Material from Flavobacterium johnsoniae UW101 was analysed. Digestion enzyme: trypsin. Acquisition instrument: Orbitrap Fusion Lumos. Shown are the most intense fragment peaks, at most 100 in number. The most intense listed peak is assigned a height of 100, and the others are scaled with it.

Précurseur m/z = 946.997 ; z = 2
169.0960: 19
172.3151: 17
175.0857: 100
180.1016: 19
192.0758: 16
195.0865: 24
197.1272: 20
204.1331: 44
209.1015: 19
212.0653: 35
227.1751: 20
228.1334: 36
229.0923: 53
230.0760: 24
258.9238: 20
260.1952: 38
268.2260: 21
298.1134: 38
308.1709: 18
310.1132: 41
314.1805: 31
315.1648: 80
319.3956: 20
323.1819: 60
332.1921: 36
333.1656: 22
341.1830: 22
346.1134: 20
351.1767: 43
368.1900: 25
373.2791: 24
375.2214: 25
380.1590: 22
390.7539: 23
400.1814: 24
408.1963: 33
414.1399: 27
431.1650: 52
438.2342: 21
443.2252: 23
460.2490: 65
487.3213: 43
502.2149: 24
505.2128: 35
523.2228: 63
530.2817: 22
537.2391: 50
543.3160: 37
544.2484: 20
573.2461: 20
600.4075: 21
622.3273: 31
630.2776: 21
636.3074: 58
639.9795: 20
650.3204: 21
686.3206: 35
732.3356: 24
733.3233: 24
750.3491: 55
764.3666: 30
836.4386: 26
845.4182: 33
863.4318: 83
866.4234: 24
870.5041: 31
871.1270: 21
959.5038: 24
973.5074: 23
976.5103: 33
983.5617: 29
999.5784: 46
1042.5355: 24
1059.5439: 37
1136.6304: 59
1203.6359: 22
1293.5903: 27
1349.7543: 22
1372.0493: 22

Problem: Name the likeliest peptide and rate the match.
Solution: NNW[+15.9949]LNVHGLNDINLLK (highly likely, 90%)

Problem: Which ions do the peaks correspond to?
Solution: y2 (260.1952), y3 (373.2791), y4 (487.3213), y5 (600.4075), y9 (999.5784), y10 (1136.6304), y12 (1349.7543), b2 (229.0923), b3 (431.1650), b4 (544.2484), b11 (1293.5903), b2-NH3 (212.0653), b3-NH3 (414.1399)

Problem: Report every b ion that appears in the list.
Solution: b2, b3, b4 and b11.

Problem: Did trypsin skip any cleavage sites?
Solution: Zero missed sites.

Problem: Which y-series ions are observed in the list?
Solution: y2, y3, y4, y5, y9, y10 and y12.